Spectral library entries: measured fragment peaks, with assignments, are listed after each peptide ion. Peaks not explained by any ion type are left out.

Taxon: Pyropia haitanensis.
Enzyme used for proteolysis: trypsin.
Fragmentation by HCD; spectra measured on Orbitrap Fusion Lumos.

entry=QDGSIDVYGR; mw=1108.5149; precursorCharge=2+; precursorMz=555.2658
  136.08 : 6 "imm(Y)"
  175.12 : 16 "y1"
  226.08 : 15 "b2-H2O"
  227.07 : 13 "b2-NH3"
  232.14 : 16 "y2"
  244.09 : 12 "b2"
  370.13 : 7 "b4-H2O"
  371.12 : 15 "b4-NH3"
  378.18 : 6 "y3-NH3"
  395.20 : 31 "y3"
  494.27 : 48 "y4"
  546.26 : 85 "precursor-H2O++"
  609.30 : 100 "y5"
  722.39 : 34 "y6"
  809.40 : 14 "y7"
  866.44 : 60 "y8"
  981.47 : 24 "y9"
//
Posterior probability: 99%

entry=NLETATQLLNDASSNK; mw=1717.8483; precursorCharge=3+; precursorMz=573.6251
  147.11 : 6 "y1"
  200.14 : 52 "a2"
  211.11 : 8 "b2-NH3"
  228.13 : 26 "b2"
  244.13 : 6 "y2-NH3"
  261.16 : 12 "y2"
  348.19 : 11 "y3"
  357.18 : 12 "b3"
  435.22 : 21 "y4"
  458.23 : 8 "b4"
  506.26 : 31 "y5"
  511.25 : 13 "b5-H2O"
  529.27 : 12 "b5"
  612.30 : 12 "b6-H2O"
  613.28 : 9 "b6-NH3"
  621.29 : 27 "y6"
  630.31 : 10 "b6"
  718.31 : 14 "y7-NH3"
  735.33 : 100 "y7"
  740.37 : 14 "b7-H2O"
  758.36 : 14 "b7"
  831.39 : 12 "y8-NH3"
  848.41 : 53 "y8"
  853.46 : 9 "b8-H2O"
  871.46 : 16 "b8"
  944.47 : 7 "y9-NH3"
  961.50 : 27 "y9"
  1072.54 : 8 "y10-NH3"
//
Posterior probability: 99%